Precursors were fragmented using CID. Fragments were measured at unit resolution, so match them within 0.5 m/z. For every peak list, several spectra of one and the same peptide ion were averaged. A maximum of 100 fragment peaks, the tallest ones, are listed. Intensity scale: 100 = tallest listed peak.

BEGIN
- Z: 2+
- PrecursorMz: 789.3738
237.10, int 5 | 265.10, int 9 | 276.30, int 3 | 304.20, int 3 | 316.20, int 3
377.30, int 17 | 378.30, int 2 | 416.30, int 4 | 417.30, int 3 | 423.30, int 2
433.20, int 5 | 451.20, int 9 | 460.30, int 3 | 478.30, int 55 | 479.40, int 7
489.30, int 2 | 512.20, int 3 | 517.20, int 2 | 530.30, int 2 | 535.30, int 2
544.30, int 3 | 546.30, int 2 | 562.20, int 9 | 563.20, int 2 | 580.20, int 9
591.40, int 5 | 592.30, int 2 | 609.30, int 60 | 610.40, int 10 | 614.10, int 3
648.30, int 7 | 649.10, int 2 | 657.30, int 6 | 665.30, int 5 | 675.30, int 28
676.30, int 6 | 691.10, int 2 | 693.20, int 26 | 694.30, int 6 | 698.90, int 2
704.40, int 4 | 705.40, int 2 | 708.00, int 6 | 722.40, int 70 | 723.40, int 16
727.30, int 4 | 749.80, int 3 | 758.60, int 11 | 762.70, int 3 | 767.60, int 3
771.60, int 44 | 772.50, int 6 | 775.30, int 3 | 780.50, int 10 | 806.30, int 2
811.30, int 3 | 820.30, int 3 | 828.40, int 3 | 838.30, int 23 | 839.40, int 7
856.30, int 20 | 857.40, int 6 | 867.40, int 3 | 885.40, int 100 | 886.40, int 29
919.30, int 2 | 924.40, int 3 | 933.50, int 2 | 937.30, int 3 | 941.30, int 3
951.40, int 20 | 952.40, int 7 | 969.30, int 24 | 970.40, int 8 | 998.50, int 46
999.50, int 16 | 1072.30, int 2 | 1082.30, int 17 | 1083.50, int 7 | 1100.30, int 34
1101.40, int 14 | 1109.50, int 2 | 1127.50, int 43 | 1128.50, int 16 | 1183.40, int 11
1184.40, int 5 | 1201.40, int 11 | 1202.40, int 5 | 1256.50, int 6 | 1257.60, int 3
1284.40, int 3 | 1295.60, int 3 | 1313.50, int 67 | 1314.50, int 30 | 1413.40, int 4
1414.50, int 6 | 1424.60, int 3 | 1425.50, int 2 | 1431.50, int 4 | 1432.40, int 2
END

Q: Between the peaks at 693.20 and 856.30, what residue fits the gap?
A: The peaks are 163.10 apart, matching tyrosine (Y) with residue mass 163.06.

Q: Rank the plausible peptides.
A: YTGEELYLMTTEK
How sure: 99%

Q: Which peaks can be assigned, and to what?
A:
y3 377.30
y4 478.30
y5 609.30
y6 722.40
y7 885.40
y8 998.50
y9 1127.50
y10 1256.50
y11 1313.50
b2 265.10
b4 451.20
b5 580.20
b6 693.20
b7 856.30
b8 969.30
b9 1100.30
b10 1201.40
b12 1431.50
y6-H2O 704.40
y7-H2O 867.40
y9-H2O 1109.50
y11-H2O 1295.60
b3-H2O 304.20
b4-H2O 433.20
b5-H2O 562.20
b6-H2O 675.30
b7-H2O 838.30
b8-H2O 951.40
b9-H2O 1082.30
b10-H2O 1183.40
a2 237.10
parent-H2O(2+) 780.50
y3 M+1 378.30
y4 M+1 479.40
b5-H2O M+1 563.20
y5 M+1 610.40
b6-H2O M+1 676.30
b6 M+1 694.30
y6 M+1 723.40
b7-H2O M+1 839.40
b7 M+1 857.40
y7 M+1 886.40
b8-H2O M+1 952.40
b8 M+1 970.40
y8 M+1 999.50
b9-H2O M+1 1083.50
b9 M+1 1101.40
y9 M+1 1128.50
b10-H2O M+1 1184.40
b10 M+1 1202.40
y10 M+1 1257.60
y11 M+1 1314.50
b12 M+1 1432.40

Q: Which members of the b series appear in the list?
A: b2, b4, b5, b6, b7, b8, b9, b10 and b12.